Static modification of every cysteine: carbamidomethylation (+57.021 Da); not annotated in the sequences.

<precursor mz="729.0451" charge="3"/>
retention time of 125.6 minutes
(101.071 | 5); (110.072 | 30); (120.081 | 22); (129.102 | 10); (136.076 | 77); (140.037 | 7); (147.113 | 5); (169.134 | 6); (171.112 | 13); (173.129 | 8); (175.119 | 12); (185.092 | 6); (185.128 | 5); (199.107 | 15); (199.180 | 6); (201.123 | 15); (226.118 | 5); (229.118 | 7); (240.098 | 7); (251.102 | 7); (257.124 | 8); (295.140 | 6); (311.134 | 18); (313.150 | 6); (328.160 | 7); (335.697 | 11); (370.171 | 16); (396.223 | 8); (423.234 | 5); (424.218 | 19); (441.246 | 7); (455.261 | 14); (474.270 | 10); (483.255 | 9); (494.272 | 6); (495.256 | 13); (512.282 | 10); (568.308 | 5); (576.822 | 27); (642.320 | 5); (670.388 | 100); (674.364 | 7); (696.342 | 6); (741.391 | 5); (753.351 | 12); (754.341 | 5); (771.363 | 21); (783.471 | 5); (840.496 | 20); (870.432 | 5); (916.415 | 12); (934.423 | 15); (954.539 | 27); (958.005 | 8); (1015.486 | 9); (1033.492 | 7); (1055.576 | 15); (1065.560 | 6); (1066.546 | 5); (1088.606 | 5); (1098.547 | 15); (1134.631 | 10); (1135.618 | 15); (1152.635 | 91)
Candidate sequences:
1. QQALASGDYVPTNGLPVGIER [0.99]
Modifications: none
Mass error: -1.8 ppm
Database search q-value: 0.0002
Fragment ions: 670.388 y6 | 1152.635 y11 | 136.076 immonium Y | 576.822 y11 2+ | 954.539 y9 | 771.363 b8 | 840.496 y8 | 424.218 b4-NH3 | 311.134 b3-NH3 | 370.171 internal PTNG | 199.107 internal PT | 934.423 b9 | 1055.576 y10 | 1135.618 y11-NH3 | 171.112 internal GL | 495.256 b5-NH3 | 753.351 b8-H2O | 916.415 b9-H2O | 175.119 y1 | 335.697 y6 2+ | 474.270 y4 | 512.282 b5 | 1134.631 y11-H2O | 483.255 internal PTNGL | 1015.486 b10-H2O | 257.124 b2 | 1033.492 b10 | 328.160 b3 | 441.246 b4 | 240.098 b2-NH3 | 295.140 internal PTN-H2O | 313.150 internal PTN | 494.272 b5-H2O | 423.234 b4-H2O | 101.071 a1 | 185.128 internal AL | 754.341 b8-NH3 | 783.471 y7 | 568.308 y11-NH3 2+

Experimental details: Derived from Aedes aegypti aegypti. Digestion was done with trypsin. Instrument = Q Exactive Plus.